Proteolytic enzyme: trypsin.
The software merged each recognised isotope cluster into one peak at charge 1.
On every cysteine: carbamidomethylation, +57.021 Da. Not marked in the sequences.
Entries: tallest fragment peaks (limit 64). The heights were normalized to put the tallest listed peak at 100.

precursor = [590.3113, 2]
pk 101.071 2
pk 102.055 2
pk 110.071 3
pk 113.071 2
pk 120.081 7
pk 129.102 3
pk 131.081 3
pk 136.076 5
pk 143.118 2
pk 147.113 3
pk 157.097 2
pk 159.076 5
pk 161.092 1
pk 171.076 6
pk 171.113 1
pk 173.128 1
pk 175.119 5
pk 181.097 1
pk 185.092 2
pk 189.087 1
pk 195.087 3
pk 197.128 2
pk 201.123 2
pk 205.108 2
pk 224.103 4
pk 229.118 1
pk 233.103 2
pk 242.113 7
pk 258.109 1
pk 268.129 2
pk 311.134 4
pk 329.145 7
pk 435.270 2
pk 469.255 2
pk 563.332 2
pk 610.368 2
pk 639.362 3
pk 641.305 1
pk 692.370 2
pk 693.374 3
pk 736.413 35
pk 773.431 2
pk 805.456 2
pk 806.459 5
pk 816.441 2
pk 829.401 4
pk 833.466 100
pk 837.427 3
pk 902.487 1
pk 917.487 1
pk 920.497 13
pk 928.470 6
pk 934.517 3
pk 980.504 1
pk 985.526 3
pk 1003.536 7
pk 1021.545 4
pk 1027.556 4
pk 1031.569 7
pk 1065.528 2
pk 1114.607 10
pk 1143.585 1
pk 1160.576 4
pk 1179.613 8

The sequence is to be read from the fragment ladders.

The precursor ion (m/z 590.3113, charge 2+) has a neutral mass of 1178.608 Da.

y fragments, read from the C-terminus, starting with one water and one proton (19.018):
y1 175.119: +156.101 = R
y3 469.255: +294.136 = a mass that would fit F + F
y5 639.362: +170.107 = a mass that would fit A + V, or G + L/I
y6 736.413: +97.051 = P
y7 833.466: +97.053 = P
y8 920.497: +87.031 = S
y9 1021.545: +101.048 = T
From the last y ion up to MH+: 158.07 = a mass that would fit A + S, or G + T

Sequence with mass gaps: [158.07 Da]TSPP[170.107 Da][294.136 Da]R.

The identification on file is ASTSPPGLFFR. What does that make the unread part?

The gap of 158.07 is AS, calculated 158.069.
The gap of 170.107 is GL, calculated 170.106.
The gap of 294.136 is FF, calculated 294.137.
The peptide's calculated mass is 1178.608 Da.

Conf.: 0.99
Fragment assignments: 120.081 -> imm(F), 131.081 -> a2, 143.118 -> int. GL-CO, 157.097 -> int. SP-CO, 159.076 -> b2, 161.092 -> int. ST-CO, 171.076 -> int. ST-H2O, 171.113 -> int. GL, 175.119 -> y1, 185.092 -> int. SP, 189.087 -> int. ST, 242.113 -> b3-H2O, 329.145 -> b4-H2O, 469.255 -> y3, 639.362 -> y5, 736.413 -> y6, 816.441 -> y7-NH3, 833.466 -> y7, 902.487 -> y8-H2O, 920.497 -> y8, 1003.536 -> y9-H2O, 1021.545 -> y9, 1179.613 -> p